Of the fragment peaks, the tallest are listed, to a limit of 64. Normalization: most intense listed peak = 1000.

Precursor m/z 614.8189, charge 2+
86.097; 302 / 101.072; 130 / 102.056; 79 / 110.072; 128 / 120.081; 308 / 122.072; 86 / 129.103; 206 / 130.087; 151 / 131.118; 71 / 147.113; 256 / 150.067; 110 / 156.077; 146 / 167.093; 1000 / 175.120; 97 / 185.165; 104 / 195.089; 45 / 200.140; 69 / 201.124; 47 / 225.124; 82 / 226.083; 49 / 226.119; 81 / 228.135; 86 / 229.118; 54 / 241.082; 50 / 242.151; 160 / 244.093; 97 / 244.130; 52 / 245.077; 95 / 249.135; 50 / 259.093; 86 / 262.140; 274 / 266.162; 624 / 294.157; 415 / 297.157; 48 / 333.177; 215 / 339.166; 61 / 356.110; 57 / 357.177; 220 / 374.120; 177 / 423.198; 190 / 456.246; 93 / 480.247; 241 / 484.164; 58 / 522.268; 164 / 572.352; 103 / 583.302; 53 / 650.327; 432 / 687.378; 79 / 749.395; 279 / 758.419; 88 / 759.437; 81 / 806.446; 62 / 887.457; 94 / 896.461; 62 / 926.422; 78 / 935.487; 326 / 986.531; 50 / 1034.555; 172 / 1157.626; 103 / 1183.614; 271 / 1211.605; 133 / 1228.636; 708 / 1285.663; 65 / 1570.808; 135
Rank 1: H(cam)VEVQVFADK (65%) or (cam)-HVEVQVFADK (25%)
Protein: Uncharacterized protein (SMACR_01282, A0A8S8ZXI4)
Residues: 258-267
Measured neutral mass: 1227.623 Da
Explained peaks (best match):
101.072 → imm. Q
102.056 → imm. E
110.072 → imm. H
120.081 → imm. F
129.103 → y1-H2O
130.087 → y1-NH3
147.113 → y1
167.093 → a1
200.140 → internal-VQ-CO
201.124 → internal-VE-CO
228.135 → internal-VQ
229.118 → internal-VE
244.130 → y2-H2O
262.140 → y2
266.162 → a2
294.157 → b2
333.177 → y3
339.166 → internal-EVQ-H2O
357.177 → internal-EVQ
423.198 → b3
456.246 → internal-VEVQ
480.247 → y4
522.268 → b4
650.327 → b5
749.395 → b6
806.446 → y7
896.461 → b7
935.487 → y8
1034.555 → y9
1228.636 → precursor

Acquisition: Sample source (organism): Sordaria macrospora. The sample: material: mycelium; medium: Sordaria Westergaard's medium with 50 nM biotin and 40 mg/L arginine; time: 4 days growth; treatment: biotin boost 10 µM, 30 min; extract: biotin affinity purification (Strep-Tactin). Proteolysis: trypsin. Note that the instrument was Q Exactive HF. Charge deconvolution was applied to those fragments whose charge was readable.